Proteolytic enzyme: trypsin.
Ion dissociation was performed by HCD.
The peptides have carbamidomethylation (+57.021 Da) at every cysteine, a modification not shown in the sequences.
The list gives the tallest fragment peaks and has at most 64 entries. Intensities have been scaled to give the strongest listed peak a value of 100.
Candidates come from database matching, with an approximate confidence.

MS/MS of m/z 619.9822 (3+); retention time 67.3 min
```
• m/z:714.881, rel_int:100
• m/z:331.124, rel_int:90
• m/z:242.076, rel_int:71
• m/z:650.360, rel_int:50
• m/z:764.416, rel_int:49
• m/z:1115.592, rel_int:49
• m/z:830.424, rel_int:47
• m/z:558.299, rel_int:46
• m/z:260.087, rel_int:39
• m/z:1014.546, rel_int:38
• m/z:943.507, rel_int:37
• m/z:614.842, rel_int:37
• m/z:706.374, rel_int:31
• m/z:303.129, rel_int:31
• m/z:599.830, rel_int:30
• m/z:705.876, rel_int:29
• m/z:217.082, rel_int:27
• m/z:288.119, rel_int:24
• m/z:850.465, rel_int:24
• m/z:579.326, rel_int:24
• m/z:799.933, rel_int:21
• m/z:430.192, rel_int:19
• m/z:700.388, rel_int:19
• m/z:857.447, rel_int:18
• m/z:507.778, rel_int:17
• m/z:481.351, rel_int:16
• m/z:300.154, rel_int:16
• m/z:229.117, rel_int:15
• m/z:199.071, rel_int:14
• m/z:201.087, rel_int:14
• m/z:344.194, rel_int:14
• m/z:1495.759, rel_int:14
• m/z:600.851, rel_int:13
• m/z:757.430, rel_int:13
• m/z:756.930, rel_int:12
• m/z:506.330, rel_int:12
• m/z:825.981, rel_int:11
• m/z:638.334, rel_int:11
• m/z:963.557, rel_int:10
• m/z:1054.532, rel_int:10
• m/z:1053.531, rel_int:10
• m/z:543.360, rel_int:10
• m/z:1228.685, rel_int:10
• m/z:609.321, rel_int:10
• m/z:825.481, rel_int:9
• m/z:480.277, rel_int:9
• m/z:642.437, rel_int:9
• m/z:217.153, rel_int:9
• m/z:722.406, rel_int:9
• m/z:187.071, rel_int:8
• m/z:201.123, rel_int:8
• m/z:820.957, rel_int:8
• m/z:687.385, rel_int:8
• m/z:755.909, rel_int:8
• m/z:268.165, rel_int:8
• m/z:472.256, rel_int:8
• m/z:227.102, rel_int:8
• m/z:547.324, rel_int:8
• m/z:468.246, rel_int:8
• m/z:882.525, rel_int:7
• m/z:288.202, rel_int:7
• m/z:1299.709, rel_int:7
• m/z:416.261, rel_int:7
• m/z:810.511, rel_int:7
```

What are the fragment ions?
y2 +IR (288.202); y3 +Q (416.261); y4 +Y (579.326); y6 +NH (830.424); y7 +L (943.507); y7++ (472.256); y8 +A (1014.546); y8++ (507.778); y9 +T (1115.592); y9++ (558.299); y10 +L (1228.685); y10++ (614.842); y11 +A (1299.709); y11++ (650.360); y12++ +E (714.881); y13++ +V (764.416); y14++ +A (799.933); y15++ +D (857.447); b2 +[Carbamyl]-TD (260.087); b3 +A (331.124); b4 +V (430.192); y12-H2O++ (705.876); y12-NH3++ (706.374); y13-NH3++ (755.909); b2-H2O (242.076); a3 (303.129); int(DA) (187.071); int(EA) (201.087); int(VE-CO) (201.123); int(VE) (229.117); int(AVE) (300.154)

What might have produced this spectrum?
[Carbamyl]-TDAVEALTALNHYQIR (high, 99%)

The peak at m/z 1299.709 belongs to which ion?
What appears at m/z 1299.709 is y11, namely the last 11 residues (ALTALNHYQIR), charge 1+.